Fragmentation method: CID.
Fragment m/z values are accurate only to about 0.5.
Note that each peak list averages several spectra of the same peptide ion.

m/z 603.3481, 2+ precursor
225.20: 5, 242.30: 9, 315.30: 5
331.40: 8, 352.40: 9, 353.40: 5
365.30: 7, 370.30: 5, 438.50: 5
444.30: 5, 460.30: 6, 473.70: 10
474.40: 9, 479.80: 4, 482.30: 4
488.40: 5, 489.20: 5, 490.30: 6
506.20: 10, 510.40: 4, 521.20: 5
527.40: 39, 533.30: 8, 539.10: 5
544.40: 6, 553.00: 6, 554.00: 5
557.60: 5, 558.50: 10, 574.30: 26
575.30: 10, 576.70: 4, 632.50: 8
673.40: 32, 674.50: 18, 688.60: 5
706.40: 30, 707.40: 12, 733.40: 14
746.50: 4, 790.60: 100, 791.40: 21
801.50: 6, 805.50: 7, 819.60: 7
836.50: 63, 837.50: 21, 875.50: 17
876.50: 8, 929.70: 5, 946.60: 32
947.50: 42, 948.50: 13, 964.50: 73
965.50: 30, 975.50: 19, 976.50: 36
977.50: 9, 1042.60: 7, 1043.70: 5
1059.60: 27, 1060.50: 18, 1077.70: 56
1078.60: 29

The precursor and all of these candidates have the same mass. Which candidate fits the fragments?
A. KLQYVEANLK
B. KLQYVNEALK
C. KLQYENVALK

KLQYVNEALK, option B.

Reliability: secure
Fragment annotation:
* 331.40 = y3
* 460.30 = y4
* 574.30 = y5
* 673.40 = y6
* 836.50 = y7
* 964.50 = y8
* 1077.70 = y9
* 242.30 = b2
* 370.30 = b3
* 533.30 = b4
* 632.50 = b5
* 746.50 = b6
* 875.50 = b7
* 946.60 = b8
* 1059.60 = b9
* 947.50 = y8-NH3
* 225.20 = b2-NH3
* 352.40 = b3-H2O
* 1042.60 = b9-NH3
* 473.70 = b8++ or y8-H2O++
* 575.30 = y5 isotope
* 674.50 = y6 isotope
* 837.50 = y7 isotope
* 876.50 = b7 isotope
* 948.50 = y8-NH3 isotope
* 965.50 = y8 isotope
* 1043.70 = b9-NH3 isotope
* 1060.50 = b9 isotope
* 1078.60 = y9 isotope